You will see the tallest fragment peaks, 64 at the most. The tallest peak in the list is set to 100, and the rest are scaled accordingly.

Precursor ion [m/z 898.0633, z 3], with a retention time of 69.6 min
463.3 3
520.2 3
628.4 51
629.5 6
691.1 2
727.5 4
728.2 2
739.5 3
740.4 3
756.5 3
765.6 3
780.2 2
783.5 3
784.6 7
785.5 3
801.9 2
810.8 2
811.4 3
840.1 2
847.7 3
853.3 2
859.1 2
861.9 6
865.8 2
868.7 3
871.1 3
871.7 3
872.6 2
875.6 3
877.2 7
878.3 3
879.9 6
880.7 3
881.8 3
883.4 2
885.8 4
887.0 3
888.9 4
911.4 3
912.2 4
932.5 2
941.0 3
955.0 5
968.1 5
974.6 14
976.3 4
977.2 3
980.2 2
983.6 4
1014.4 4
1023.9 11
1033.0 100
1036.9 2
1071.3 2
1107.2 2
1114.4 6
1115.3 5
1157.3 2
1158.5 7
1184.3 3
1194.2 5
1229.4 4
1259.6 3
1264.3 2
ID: WSFVSSDNMEQYM[Oxidation]EASGVPENLR
P(correct): 80%
Not ruled out: WSFVSSDNM[Oxidation]EQYMEASGVPENLR (10%)
The peaks do not settle the modification site.
Fragment annotation for the leading candidate: 520.2 -> b_4 | 628.4 -> y_5 | 629.5 -> y_5 isotope | 727.5 -> y_6 | 784.6 -> y_7 | 785.5 -> y_7 isotope | 974.6 -> b_17-H2O++ | 1023.9 -> b_18-H2O++ | 1033.0 -> b_18++

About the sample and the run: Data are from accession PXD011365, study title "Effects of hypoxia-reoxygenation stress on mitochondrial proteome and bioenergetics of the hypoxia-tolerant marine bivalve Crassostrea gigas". organism=Magallana gigas. Recorded for this sample: material: gill mitochondria. Protease used: trypsin. How were the ions fragmented? By CID. MS2 resolution: low (0.5 m/z tolerance).